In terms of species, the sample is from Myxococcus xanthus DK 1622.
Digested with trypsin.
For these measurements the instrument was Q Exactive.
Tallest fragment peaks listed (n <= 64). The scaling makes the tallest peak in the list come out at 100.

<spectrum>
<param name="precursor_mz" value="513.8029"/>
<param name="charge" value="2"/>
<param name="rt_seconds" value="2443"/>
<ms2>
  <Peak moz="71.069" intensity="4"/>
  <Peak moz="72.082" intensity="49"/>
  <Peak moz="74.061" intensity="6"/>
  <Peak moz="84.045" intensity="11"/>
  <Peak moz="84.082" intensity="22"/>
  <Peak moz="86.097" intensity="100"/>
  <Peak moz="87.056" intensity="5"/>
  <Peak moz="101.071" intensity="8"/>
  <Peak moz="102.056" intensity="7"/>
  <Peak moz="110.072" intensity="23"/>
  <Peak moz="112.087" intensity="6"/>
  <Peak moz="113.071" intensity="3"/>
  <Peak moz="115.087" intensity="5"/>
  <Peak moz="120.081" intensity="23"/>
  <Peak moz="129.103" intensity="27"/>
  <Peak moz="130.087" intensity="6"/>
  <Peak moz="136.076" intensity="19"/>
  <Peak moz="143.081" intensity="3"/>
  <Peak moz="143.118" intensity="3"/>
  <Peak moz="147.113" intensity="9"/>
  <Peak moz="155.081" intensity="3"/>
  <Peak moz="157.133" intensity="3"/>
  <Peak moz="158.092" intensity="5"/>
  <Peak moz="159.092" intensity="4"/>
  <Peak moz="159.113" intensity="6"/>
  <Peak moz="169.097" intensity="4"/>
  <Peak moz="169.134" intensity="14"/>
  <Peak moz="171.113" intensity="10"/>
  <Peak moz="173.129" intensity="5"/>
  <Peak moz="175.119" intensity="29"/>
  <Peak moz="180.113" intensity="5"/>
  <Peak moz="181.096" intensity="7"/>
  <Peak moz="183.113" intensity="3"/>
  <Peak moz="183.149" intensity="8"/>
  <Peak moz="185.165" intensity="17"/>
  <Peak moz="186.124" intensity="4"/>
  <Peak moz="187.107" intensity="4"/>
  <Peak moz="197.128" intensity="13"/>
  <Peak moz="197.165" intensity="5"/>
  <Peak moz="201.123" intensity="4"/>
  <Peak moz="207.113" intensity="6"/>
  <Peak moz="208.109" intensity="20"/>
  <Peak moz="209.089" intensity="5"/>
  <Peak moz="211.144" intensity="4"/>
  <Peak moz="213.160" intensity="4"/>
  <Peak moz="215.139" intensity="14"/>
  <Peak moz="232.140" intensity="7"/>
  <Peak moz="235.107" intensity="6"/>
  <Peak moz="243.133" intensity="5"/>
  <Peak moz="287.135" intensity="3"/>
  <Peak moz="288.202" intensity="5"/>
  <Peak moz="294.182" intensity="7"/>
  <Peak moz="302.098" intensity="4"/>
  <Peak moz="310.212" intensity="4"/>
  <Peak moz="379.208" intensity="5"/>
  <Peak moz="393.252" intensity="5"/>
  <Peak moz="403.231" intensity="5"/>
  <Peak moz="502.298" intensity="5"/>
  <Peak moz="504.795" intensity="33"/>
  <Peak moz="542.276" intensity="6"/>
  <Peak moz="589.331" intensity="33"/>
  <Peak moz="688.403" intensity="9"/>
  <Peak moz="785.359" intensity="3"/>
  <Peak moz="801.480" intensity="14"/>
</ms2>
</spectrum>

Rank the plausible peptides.
QPLVSVVER [secure]

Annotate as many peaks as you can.
mz,ion
72.082,Imm-V
84.045,Imm-E-H2O
86.097,Imm-L/I
101.071,a1
102.056,Imm-E
112.087,Imm-R-NH3
158.092,y1-NH3
159.113,int. VS-CO
169.097,int. VS-H2O
175.119,y1
183.149,int. PL-CO
185.165,int. LV-CO
187.107,int. VS
208.109,b2-H2O
209.089,b2-NH3
211.144,int. PL
213.160,int. LV
287.135,y2-NH3
310.212,int. PLV
403.231,y3
502.298,y4
504.795,parent-H2O(2+)
589.331,y5
688.403,y6
801.480,y7

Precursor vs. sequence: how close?
Referenced to the computed m/z of 513.8007, the error is +4.2 ppm.

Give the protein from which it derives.
Flagellar biosynthesis protein FliO (MXAN_2446, Q1D9K7), residues 203 to 211.

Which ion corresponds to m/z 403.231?
The m/z 403.231 peak is y3, meaning the last 3 residues (VER), charge 1+.